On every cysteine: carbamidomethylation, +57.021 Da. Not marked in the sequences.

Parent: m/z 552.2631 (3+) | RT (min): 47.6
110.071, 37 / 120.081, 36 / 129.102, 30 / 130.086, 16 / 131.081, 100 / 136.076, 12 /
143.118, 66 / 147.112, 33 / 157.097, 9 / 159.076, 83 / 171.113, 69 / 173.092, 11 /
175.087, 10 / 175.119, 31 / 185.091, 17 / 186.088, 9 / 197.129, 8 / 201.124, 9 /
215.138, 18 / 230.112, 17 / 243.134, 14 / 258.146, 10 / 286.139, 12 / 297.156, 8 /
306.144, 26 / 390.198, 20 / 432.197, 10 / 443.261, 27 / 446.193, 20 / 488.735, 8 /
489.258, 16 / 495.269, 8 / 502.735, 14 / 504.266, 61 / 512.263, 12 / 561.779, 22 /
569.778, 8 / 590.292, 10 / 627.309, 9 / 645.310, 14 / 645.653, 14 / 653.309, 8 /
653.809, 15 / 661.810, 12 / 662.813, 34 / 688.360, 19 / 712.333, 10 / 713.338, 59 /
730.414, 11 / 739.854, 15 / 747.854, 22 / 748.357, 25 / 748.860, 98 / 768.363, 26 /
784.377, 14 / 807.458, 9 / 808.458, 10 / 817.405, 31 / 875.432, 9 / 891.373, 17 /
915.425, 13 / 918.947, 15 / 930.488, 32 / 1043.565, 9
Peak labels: 131.081 [a2]; 748.860 [y12++]; 159.076 [b2]; 504.266 [y8++]; 713.338 [y11++]; 120.081 [imm. F]; 662.813 [y10++]; 175.119 [y1]; 306.144 [FSA internal]; 561.779 [y9++]; 215.138 [LE-CO internal]; 230.112 [b3]; 739.854 [y12-H2O++]; 653.809 [y10-H2O++]; 243.134 [LE internal]; 784.377 [y13++]; 173.092 [AT internal]
Peptide candidates:
  SAATW[Oxidation]DERFSALER	70%

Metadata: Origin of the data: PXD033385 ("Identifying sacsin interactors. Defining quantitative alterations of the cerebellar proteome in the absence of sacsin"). The study covers Homo sapiens and Mus musculus. Sample conditions: strain: C57BL/6; material: cerebellum; genotype: Sacs knockout; extract: whole tissue lysate (8 M urea); method: Orbitrap Exploris 480. Enzyme: trypsin. The experiment used HCD for fragmentation.